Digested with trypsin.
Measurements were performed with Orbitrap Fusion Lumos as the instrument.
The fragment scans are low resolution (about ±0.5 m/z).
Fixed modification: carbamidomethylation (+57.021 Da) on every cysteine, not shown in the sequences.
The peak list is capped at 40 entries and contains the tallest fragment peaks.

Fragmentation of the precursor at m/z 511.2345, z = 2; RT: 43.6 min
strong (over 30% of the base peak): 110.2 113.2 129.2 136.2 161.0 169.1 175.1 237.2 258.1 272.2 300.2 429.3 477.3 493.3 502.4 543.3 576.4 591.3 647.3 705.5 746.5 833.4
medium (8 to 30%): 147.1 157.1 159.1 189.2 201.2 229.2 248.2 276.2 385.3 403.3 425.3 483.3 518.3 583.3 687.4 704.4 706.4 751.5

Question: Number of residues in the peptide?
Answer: Residue count: 9.

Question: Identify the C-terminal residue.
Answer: R, arginine.

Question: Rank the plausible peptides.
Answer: GMSVEDVER
Confidence: 0.99
Alternative assignments: none found

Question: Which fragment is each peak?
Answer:
mz,ion
175.1,y1
403.3,y3
518.3,y4
647.3,y5
746.5,y6
833.4,y7
189.2,b2
276.2,b3
157.1,y1-H2O
385.3,y3-H2O
258.1,b3-H2O
161.0,a2
248.2,a3
502.4,precursor-H2O^2

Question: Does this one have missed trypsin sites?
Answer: No, none.